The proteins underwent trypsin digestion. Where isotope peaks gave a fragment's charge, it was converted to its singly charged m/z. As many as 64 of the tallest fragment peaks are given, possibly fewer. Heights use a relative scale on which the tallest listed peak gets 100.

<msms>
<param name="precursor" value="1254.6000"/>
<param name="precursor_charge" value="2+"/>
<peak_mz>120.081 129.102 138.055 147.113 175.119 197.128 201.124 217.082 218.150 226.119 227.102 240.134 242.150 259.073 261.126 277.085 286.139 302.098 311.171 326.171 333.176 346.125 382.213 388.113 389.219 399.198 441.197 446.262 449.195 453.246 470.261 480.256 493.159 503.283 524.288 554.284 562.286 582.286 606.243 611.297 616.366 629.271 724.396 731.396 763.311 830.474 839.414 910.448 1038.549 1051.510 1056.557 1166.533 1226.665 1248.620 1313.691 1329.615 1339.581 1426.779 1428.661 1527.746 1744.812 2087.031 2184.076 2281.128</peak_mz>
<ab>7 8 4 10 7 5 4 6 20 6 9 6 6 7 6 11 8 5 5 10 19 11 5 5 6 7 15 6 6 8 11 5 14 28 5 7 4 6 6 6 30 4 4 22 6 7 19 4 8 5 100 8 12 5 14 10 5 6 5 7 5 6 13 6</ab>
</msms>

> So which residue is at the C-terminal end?
It is lysine (K).

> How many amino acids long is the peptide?
It has 23 residues.

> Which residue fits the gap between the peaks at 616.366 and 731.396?
A gap of 115.030 fits aspartate (D), residue mass 115.027.

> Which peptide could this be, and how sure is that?
SEEM(+15.99)LSNQM(+15.99)LSGIPEVDLGIDAK
How sure: 99%

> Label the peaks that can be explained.
129.102 y1-H2O, 147.113 y1, 201.124 y2-NH3, 217.082 b2, 218.150 y2, 227.102 internal PE, 259.073 internal EM(+15.99)-H2O, 261.126 internal M(+15.99)L, 277.085 internal EM(+15.99), 286.139 internal DLG, 326.171 internal PEV, 333.176 y3, 346.125 b3, 441.197 internal PEVD, 446.262 y4, 493.159 b4, 503.283 y5, 554.284 internal PEVDL, 606.243 b5, 616.366 y6, 731.396 y7, 1038.549 y10-H2O, 1056.557 y10, 1226.665 y12, 1313.691 y13, 1426.779 y14

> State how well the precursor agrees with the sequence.
Calculated m/z: 1254.5958; error: +3.3 ppm.